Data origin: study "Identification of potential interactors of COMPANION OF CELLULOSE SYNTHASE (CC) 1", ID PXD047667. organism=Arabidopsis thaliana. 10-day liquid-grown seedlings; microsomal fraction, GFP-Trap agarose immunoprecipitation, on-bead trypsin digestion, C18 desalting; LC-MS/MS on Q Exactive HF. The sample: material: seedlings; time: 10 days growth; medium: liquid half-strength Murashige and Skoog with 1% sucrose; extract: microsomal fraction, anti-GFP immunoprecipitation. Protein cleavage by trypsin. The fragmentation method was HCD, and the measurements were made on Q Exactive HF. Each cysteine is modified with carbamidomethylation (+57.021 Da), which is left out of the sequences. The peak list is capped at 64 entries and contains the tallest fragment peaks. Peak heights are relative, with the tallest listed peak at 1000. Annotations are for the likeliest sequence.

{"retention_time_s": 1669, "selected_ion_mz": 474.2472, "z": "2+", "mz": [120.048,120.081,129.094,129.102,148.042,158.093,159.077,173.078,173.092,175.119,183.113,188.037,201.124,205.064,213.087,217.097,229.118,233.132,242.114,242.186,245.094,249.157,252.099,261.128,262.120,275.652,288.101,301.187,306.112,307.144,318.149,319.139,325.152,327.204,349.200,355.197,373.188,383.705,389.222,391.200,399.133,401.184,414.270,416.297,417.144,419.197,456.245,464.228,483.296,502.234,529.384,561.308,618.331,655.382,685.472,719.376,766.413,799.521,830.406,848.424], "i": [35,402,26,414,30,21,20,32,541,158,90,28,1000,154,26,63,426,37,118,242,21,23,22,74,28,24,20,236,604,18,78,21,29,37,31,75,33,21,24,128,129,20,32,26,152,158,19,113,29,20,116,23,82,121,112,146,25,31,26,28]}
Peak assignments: 173.092 y2 | 301.187 y3 | 414.270 y4 | 561.308 y5 | 618.331 y6 | 719.376 y7 | 848.424 y8 | 229.118 b2 | 655.382 y7-CH4SO | 830.406 y8-H2O | 201.124 a2 | 288.101 internal TGM[Oxidation]-H2O | 306.112 internal TGM[Oxidation] | 318.149 internal GM[Oxidation]I | 389.222 internal M[Oxidation]IK | 419.197 internal TGM[Oxidation]I
Best match: VETGM[Oxidation]IKPG (confidence 99%)
Monoisotopic mass: 946.4794 Da | Precursor mass error: +0.5 ppm | Share of listed intensity explained: 52% | Bond coverage: 7 of 8 | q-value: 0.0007 | Observed mass: 946.480 Da | Termini: one end was not made by the enzyme